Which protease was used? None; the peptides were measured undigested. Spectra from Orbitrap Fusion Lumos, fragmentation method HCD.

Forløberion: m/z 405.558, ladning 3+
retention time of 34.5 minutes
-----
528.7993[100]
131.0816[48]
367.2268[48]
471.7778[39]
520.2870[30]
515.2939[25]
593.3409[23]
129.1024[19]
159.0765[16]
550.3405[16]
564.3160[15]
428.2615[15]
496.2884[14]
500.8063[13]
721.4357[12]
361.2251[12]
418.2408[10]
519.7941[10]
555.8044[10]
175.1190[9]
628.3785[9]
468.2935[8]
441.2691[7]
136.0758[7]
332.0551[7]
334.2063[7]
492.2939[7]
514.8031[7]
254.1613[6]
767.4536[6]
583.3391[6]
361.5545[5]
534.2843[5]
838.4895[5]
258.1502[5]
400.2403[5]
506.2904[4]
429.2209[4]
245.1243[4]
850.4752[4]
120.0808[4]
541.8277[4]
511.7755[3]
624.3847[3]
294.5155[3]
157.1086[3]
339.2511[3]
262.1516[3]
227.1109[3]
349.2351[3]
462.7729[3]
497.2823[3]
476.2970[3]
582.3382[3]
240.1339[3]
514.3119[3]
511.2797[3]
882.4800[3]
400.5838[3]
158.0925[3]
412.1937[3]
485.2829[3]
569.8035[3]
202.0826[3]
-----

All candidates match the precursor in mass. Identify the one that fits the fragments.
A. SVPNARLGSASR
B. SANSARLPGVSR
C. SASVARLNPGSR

B
The matched b and y ions number 4 for A, 11 for B and 6 for C.

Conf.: secure
Assignments: 131.0816: a2, 157.1086: y1-H2O, 158.0925: y1-NH3, 159.0765: b2, 175.1190: y1, 202.0826: internal NS, 245.1243: a3, 258.1502: y5++, 262.1516: y2, 418.2408: y4, 428.2615: y8++, 429.2209: internal NSAR, 462.7729: y9-H2O++, 471.7778: y9++, 497.2823: y5-H2O, 511.7755: b11-H2O++, 515.2939: y5, 519.7941: y10-H2O++, 520.2870: y10-NH3++, 528.7993: y10++, 555.8044: y11-NH3++, 564.3160: y11++, 628.3785: y6, 767.4536: y7-NH3, 838.4895: y8-NH3
Probably co-isolated: RPLEKTRFVA, 3+, precursor 406.24. Ions: 254.1613: b2, 492.2939: y4, 496.2884: b4, 593.3409: y5, 624.3847: b5, 721.4357: y6, 850.4752: y7